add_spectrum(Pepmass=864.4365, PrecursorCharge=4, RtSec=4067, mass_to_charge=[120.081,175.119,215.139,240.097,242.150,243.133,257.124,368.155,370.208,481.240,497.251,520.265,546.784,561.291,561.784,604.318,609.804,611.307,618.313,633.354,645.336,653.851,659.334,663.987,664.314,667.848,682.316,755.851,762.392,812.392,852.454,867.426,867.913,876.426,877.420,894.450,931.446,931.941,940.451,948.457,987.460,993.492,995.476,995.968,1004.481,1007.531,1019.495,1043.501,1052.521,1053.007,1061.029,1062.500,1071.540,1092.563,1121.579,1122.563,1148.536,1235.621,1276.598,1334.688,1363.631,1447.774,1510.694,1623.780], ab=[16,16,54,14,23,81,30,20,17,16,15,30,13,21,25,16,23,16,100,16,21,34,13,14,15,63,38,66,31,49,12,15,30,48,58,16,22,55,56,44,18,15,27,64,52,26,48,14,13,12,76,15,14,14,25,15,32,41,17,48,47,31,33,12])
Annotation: 120.081 immonium F, 175.119 y1, 215.139 a2, 242.150 int. LQ, 243.133 b2, 257.124 int. QQ, 370.208 int. LQQ, 520.265 y3, 561.291 b10²⁺, 609.804 b11-NH3²⁺, 618.313 b11²⁺, 633.354 y4, 659.334 b12-NH3²⁺, 667.848 b12²⁺, 682.316 y11²⁺, 755.851 y12²⁺, 762.392 y5, 812.392 y13²⁺, 852.454 b15²⁺, 867.426 y14-H2O²⁺, 867.913 y14-NH3²⁺, 876.426 y14²⁺, 877.420 y6, 894.450 b8, 931.941 y15-NH3²⁺, 940.451 y15²⁺, 948.457 y7, 995.476 y16-H2O²⁺, 995.968 y16-NH3²⁺, 1004.481 y16²⁺, 1007.531 b9, 1019.495 y8, 1061.029 y17²⁺, 1071.540 y27³⁺, 1121.579 b10, 1148.536 y9, 1235.621 b11, 1276.598 y10, 1334.688 b12, 1363.631 y11, 1447.774 b13, 1510.694 y12, 1623.780 y13
Top candidate: LELC(cam)AVHALNNVLQQQLFSQEAADEIC(cam)K(cam)R (0.90)
Modifications: carbamidomethylation on C4, carbamidomethylation on C27 and carbamidomethylation on K28
Chemical formula: C147H240N44O48S2
Mass error: +1.0 ppm
Matched intensity: 82%
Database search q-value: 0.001
From protein: Josephin-2 (JOSD2, Q8TAC2)
Neutral mass: 3453.717 Da
Order not fixed by the main ion series: L1-E2, L3-A8, C27-K28

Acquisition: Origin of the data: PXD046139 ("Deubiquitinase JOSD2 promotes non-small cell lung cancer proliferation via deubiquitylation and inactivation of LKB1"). Species sampled: Homo sapiens. Proteins were subjected to digestion with trypsin. MS/MS on Q Exactive Plus, fragmentation by HCD.